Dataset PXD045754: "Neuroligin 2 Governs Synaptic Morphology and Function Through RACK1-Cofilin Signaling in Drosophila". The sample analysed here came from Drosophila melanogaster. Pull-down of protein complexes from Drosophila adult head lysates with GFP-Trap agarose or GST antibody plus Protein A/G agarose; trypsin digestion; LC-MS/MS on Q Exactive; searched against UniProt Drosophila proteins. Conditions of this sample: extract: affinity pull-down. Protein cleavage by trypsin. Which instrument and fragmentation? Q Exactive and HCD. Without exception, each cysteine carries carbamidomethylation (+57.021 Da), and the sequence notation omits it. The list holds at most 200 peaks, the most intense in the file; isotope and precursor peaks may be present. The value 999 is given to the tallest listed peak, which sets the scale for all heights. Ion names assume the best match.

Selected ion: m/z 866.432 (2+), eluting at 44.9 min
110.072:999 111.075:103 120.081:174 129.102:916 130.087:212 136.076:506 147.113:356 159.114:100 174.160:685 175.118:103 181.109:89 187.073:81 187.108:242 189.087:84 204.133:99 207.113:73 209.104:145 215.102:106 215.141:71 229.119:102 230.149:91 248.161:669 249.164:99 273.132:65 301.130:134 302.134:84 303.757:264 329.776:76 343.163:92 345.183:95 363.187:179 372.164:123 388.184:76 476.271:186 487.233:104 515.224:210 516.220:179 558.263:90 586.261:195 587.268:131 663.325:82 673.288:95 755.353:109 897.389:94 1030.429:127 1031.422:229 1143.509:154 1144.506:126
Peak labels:
- 147.11: y1
- 248.16: y2
- 363.19: y3
- 476.27: y4
- 215.10: b2
- 515.22: b4
- 586.26: b5
- 673.29: b6
- 1030.43: b9
- 1143.51: b10
- 129.10: y1-H2O
- 130.09: y1-NH3
- 230.15: y2-H2O
- 897.39: b8-H2O
- 187.11: a2
- 487.23: a4
- 558.26: a5
- 181.11: HA-CO internal
- 209.10: HA internal
- 229.12: DL internal
- 273.13: YH-CO internal
- 301.13: YH internal
- 343.16: NDL internal
- 372.16: YHA internal
- 110.07: immonium H
- 136.08: immonium Y
- 111.08: immonium H isotope
- 249.16: y2 isotope
- 587.27: b5 isotope
- 1144.51: b10 isotope
Candidates:
1. DVYHASQNDLILDTK: almost certain, 99%
Elemental formula: C75H118N20O27 | Bond coverage: 10 of 14 | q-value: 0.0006 | Species: Drosophila melanogaster | Stretches of unproven order: D1-V2, Y3-H4, Q7-D9